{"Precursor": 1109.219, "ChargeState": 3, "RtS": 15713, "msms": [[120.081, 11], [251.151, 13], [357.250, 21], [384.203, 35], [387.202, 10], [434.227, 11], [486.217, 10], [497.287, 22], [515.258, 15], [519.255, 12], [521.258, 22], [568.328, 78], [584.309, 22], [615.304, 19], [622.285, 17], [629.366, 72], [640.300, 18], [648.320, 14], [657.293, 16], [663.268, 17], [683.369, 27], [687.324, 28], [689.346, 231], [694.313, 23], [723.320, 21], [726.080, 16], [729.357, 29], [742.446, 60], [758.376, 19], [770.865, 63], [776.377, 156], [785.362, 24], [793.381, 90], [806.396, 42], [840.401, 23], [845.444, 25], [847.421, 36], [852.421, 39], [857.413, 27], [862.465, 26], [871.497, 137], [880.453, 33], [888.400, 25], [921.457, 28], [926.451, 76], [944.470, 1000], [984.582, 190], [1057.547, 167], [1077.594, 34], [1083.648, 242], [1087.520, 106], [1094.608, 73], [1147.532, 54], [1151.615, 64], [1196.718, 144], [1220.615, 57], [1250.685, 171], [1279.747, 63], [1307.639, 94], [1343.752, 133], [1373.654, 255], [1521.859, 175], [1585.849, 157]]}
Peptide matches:
  VFHLAPSQTLGVFDFSNSASYLPASPASETGK (confidence 0.90)
Modifications: none; Calculated mass: 3324.6303 Da; Explained intensity: 49%; Stretches of unproven order: V1-H3, P6-Q8, T9-L10, F13-A19, P26-A27, E29-K32
Ion assignments: 120.081 immonium F; 251.151 internal HL; 384.203 b3; 434.227 y4; 486.217 internal PASET; 497.287 b4; 521.258 y5; 568.328 b5; 689.346 y7; 758.376 y8-H2O; 776.377 y8; 847.421 y9; 862.465 b8-H2O; 880.453 b8; 926.451 y10-H2O; 944.470 y10; 1057.547 y11; 1094.608 b10; 1151.615 b11; 1220.615 y12; 1250.685 b12; 1307.639 y13

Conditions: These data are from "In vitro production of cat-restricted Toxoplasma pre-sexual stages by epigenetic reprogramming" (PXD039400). Organisms in this study: Homo sapiens and Toxoplasma gondii RH. Conditions of this sample: strain: RH AP2XII-1 mAID / AP2XI-2 mAID; material: infected human foreskin fibroblast cells; genotype: AP2XII-1 and AP2XI-2 conditional double knockdown (auxin-inducible degron); treatment: indole-3-acetic acid (AP2 depletion); time: 48 h; medium: DMEM with 10% fetal bovine serum. Digestion was done with trypsin. MS used: Q Exactive HF.